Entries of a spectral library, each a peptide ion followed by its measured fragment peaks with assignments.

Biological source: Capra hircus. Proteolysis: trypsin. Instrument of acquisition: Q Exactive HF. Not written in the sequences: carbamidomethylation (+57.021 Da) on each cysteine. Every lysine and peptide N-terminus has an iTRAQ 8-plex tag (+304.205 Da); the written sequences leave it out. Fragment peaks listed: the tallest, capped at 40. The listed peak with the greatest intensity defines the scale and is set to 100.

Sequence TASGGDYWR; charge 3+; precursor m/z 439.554
110.07	13	?
112.09	10	Imm-R-NH3
136.08	35	Imm-Y
145.10	13	?
147.11	18	?
149.12	8	?
153.11	100	?
158.09	19	y1-NH3
159.11	8	?
163.11	8	?
165.12	8	?
175.12	86	y1
177.10	10	?
181.62	9	?
194.63	13	?
201.18	24	?
203.18	21	?
205.19	12	?
219.19	13	?
221.19	11	?
253.19	9	?
288.20	16	?
305.21	16	whole tag
312.17	8	?
322.24	9	?
329.19	20	?
345.23	12	?
359.24	23	?
361.20	13	y2
388.24	31	?
404.28	9	?
406.26	10	b1
449.30	9	a2
519.31	14	?
524.26	22	y3
533.31	9	?
573.34	13	?
590.34	22	?
735.43	11	?
753.33	12	y6
Posterior probability: 99%

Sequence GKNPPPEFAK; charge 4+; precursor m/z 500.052
110.07	6	?
139.09	5	?
141.09	5	?
145.10	6	?
147.11	9	?
149.12	4	?
153.11	17	?
175.12	6	?
195.11	7	int PP
201.18	15	?
203.18	12	?
205.19	8	?
219.19	10	?
221.20	9	?
223.20	5	?
227.10	5	int PE
288.52	4	?
303.53	5	?
305.21	8	whole tag
324.16	7	?
362.23	5	b1
379.26	4	?
383.77	7	?
397.77	19	b2++
421.21	6	?
432.28	4	?
440.79	9	?
443.76	4	?
451.31	21	y1
454.29	5	?
454.79	100	b3++
496.79	4	y6++
503.32	14	b4++
522.35	13	y2
537.84	4	?
604.37	10	?
669.42	6	y3
688.37	4	?
895.52	4	y5
908.56	5	b3
Posterior probability: 99%

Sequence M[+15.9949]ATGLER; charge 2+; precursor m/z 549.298
102.05	5	Imm-E
112.09	6	Imm-R-NH3
141.09	6	?
147.11	8	?
158.09	11	y1-NH3
159.10	5	?
171.11	5	?
175.12	48	y1
201.18	8	?
203.18	15	?
205.19	7	?
269.12	8	?
287.14	9	y2-NH3
304.16	5	y2
388.24	15	?
452.24	7	b1
474.27	19	y4
482.26	5	?
517.30	96	p-CH4SO++
558.29	8	y5-NH3
575.31	9	y5
583.28	5	?
617.35	14	?
644.34	6	?
646.35	23	y6
681.34	4	?
702.36	7	?
703.38	13	?
729.39	100	?
730.43	10	?
793.39	4	?
811.40	4	?
813.41	8	?
815.41	8	?
867.47	5	?
869.47	8	?
873.48	5	?
885.47	14	?
887.49	25	?
891.49	20	?
Posterior probability: 99%

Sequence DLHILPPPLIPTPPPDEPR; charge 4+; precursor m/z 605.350
110.07	40	Imm-H
126.06	38	?
136.08	90	?
171.11	22	int PT-CO
172.21	18	?
175.12	24	y1
199.11	23	int PT
217.13	19	?
219.19	34	?
221.19	17	?
223.20	20	?
227.10	27	int EP
227.42	20	?
272.17	68	y2
308.20	22	?
313.20	23	?
335.69	84	b3++
355.68	46	y6++
377.26	17	?
392.23	39	b4++
404.20	44	y7++
405.25	53	int LPPP
418.29	35	?
420.24	40	b1
448.78	100	b5++
451.32	59	?
497.30	35	b6++
508.34	18	?
533.31	29	b2
565.36	24	?
613.30	30	y5
642.38	23	a3
670.38	72	b3
710.35	28	y6
783.46	37	b4
807.39	45	y7
866.46	37	?
896.56	40	b5
1005.53	23	?
1006.54	18	?
Posterior probability: 90%

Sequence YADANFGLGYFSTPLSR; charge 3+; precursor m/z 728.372
136.08	100	Imm-Y
143.12	7	int GL-CO
147.11	12	?
158.09	7	y1-NH3
171.11	7	int GL
175.12	23	y1
183.15	12	int PL-CO
193.10	16	int GY-CO
203.18	6	?
211.14	10	int PL
219.19	7	?
221.09	7	int GY
221.19	7	?
227.41	7	?
245.12	13	y2-NH3
262.15	9	y2
283.14	7	?
305.21	12	whole tag
440.28	13	a1
455.26	26	y4-NH3
468.27	48	b1
472.29	37	y4
493.75	10	?
539.31	20	b2
573.34	13	y5
654.34	57	b3
660.37	45	y6
725.37	29	b4
807.43	45	y7
811.42	10	?
821.40	6	b5-H2O
839.42	73	b5
958.49	7	a6
970.50	14	y8
986.49	9	b6
1027.52	37	y9
1043.51	33	b7
1044.49	20	?
1197.62	8	y11
1214.61	7	?
Posterior probability: 99%

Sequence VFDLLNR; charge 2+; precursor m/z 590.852
112.09	11	Imm-R-NH3
141.09	13	?
145.10	12	?
147.11	17	?
158.09	10	y1-NH3
171.51	8	?
175.12	66	y1
199.18	9	int LL-CO
201.18	22	?
203.18	22	?
205.19	11	?
219.19	8	?
227.18	7	int LL
227.42	42	?
238.09	7	?
255.11	13	?
263.10	13	int FD
272.14	30	y2-NH3
289.16	16	y2
304.23	8	?
305.21	12	whole tag
362.17	29	?
368.19	8	?
376.19	16	int FDL
385.22	11	y3-NH3
402.25	22	y3
404.28	39	b1
515.33	100	y4
551.35	7	b2
630.36	24	y5
666.37	63	b3
777.43	48	y6
779.46	19	b4
858.47	8	?
876.49	81	?
1016.59	10	?
1020.61	13	?
1034.60	17	?
1038.60	20	?
1040.60	11	?
Posterior probability: 99%